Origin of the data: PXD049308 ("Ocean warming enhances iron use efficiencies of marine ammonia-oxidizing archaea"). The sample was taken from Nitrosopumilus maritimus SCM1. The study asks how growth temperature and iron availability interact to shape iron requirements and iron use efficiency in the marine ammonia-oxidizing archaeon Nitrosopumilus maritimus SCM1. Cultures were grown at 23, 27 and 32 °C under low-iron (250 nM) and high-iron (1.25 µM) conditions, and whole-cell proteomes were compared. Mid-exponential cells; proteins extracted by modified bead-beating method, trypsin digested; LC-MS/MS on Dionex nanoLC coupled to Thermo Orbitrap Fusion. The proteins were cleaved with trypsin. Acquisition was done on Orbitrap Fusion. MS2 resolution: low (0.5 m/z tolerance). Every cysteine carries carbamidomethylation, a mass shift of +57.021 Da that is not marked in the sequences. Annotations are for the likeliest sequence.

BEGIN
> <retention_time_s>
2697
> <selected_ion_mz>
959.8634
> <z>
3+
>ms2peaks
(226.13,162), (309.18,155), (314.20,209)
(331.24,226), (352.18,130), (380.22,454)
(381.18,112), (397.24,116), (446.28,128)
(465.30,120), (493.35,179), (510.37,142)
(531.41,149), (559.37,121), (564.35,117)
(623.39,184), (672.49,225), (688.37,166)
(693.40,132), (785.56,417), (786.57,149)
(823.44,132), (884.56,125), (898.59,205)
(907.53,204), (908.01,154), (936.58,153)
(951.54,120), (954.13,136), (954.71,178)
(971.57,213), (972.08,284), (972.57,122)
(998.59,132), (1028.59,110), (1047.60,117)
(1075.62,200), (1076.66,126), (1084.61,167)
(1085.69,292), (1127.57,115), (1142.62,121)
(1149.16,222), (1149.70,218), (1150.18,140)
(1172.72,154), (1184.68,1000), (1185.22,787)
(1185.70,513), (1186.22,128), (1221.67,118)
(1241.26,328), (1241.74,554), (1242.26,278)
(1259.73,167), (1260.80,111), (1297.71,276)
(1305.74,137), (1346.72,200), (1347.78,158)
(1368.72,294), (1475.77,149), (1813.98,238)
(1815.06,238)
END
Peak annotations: 331.24 [y3 +GVR], 446.28 [y4 +D], 559.37 [y5 +I], 672.49 [y6 +L], 785.56 [y7 +I], 884.56 [y8 +V], 998.59 [y9 +N], 1085.69 [y10 +S], 1172.72 [y11 +S], 1259.73 [y12 +S], 1346.72 [y13 +S], 1475.77 [y14 +E], 1813.98 [y17 +PQI], 907.53 [y17^2+], 971.57 [y18^2+ +K], 1084.61 [y20^2+ +LI], 1149.16 [y21^2+ +E], 1184.68 [y22^2+ +A], 1241.26 [y23^2+ +I], 397.24 [b5], 510.37 [b6 +I], 823.44 [b9 +AEL], 936.58 [b10 +I], 314.20 [y3-NH3], 898.59 [y17-H2O^2+], 1075.62 [y20-H2O^2+], 309.18 [b4-NH3], 380.22 [b5-NH3], 493.35 [b6-NH3], 564.35 [b7-NH3], 954.13 [parent-H2O^3+], 381.18 [b5-NH3 13C], 786.57 [y7 13C], 1260.80 [y12 13C], 1347.78 [y13 13C], 1815.06 [y17 13C]
Sequence: NGPGAIAELIKPQIESSSSNVILIDGVR
P(correct): 0.99
Theoretical neutral mass: 2876.5607 Da | Bond coverage: 19 of 27 | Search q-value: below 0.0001 | Order taken from the database: N1-A5, P12-I14, G26-R28